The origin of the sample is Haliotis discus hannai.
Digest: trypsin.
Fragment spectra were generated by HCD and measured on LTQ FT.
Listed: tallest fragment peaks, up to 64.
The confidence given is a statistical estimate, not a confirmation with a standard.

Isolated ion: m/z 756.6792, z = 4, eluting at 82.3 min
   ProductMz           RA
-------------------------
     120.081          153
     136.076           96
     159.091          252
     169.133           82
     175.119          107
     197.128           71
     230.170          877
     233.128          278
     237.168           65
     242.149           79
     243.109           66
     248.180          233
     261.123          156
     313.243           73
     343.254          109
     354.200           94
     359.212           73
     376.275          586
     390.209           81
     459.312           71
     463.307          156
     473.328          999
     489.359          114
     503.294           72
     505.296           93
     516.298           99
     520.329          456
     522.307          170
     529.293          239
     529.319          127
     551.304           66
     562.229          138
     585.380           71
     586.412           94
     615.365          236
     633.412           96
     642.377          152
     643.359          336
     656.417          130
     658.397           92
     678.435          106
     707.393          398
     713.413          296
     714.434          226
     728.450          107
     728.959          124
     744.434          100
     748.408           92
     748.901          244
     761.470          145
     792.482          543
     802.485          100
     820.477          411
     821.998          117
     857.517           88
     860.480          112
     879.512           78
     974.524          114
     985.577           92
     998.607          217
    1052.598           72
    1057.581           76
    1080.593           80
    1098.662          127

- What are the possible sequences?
  RHGSLVGIPYWDWTK[+229.1629]PVSELPK[+229.1629]
Match confidence: high, 99%

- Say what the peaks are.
  m/z 136.076: Imm-Y
m/z 159.091: Imm-W
m/z 230.170: intact tag
m/z 237.168: y2++
m/z 354.200: b7++
m/z 376.275: y1
m/z 473.328: y2
m/z 551.304: b5
m/z 562.229: int. PYWD
m/z 586.412: y3
m/z 678.435: y8++
m/z 707.393: b7
m/z 728.959: y9++
m/z 792.482: a8
m/z 802.485: y5
m/z 820.477: b8
m/z 821.998: y10++
m/z 879.512: y11++
m/z 998.607: y7
m/z 1052.598: a10
m/z 1080.593: b10

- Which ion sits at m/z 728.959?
  The peak at m/z 728.959 belongs to y9++, i.e. the last 9 residues (TKPVSELPK), charge 2+.

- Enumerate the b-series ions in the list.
  b5, b7, b8 and b10.